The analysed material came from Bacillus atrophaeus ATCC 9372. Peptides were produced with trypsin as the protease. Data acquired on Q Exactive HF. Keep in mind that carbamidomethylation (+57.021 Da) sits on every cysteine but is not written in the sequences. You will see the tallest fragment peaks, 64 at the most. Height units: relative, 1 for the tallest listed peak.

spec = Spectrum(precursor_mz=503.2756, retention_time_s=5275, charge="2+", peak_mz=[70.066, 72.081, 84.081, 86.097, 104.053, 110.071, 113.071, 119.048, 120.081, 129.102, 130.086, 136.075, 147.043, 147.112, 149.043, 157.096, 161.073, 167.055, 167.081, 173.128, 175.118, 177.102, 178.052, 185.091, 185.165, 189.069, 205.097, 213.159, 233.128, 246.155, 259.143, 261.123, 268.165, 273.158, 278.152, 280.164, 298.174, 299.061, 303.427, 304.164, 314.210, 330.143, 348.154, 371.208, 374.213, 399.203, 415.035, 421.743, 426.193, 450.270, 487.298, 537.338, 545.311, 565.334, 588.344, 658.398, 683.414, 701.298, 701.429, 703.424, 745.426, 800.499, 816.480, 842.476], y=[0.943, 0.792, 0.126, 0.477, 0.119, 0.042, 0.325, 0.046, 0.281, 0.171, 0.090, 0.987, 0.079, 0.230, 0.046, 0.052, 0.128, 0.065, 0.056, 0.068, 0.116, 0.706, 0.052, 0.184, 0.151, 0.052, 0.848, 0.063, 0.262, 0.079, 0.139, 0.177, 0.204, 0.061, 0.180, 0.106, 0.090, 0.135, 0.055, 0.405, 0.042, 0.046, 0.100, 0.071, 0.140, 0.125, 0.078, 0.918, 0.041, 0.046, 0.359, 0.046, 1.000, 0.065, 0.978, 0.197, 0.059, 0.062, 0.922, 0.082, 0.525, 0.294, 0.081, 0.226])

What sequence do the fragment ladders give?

A precursor at m/z 503.2756 with charge 2+ means a neutral mass of 1004.537 Da.

y series, C-terminal end first, starting from the mass of water plus a proton (19.018):
y1 147.112: +128.094 = K
y2 278.152: +131.040 = M
y(n) 545.311: +267.159 = a gap of unknown composition
y(n) 658.398: +113.087 = L/I
y(n) 745.426: +87.028 = S
y(n) 842.476: +97.050 = P
Final y -> MH+: 163.07 = Y

Beginning at a proton (1.007), read the b ions from the N-terminus:
b2 261.123: +260.116 = a gap that could be L/I + M(+15.99), or P + Y
b3 348.154: +87.031 = S

Putting the steps together: YPSL[267.159 Da]MK. This is not a full sequence. I and L are not distinguished.

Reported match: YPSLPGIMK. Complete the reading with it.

The gap of 267.159 is PGI, calculated 267.158.
Total: 1004.536 Da calculated, 1004.537 Da from the precursor.

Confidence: near certain
Peaks accounted for:
imm(P)	70.066
imm(K-NH3)	84.081
imm(L/I)	86.097
imm(M)	104.053
y1-H2O	129.102
y1-NH3	130.086
imm(Y)	136.075
y1	147.112
int. PS-CO	157.096
int. PS-H2O	167.081
int. PS	185.091
a2	233.128
b2	261.123
int. LPG	268.165
y5 2+	273.158
y2	278.152
int. PSL-H2O	280.164
int. PSL	298.174
b3-H2O	330.143
b3	348.154
y3-NH3	374.213
int. PGIM	399.203
y8 2+	421.743
y5	545.311
int. PSLPGI	565.334
y6	658.398
y7	745.426
y8	842.476
Another precursor seems to contribute: GFVLTLQAR, 2+, precursor 502.80. Ions: y1 175.118, b2 205.097, y2 246.155, b3 304.164, y4 487.298, y5 588.344, y6 701.429, y7 800.499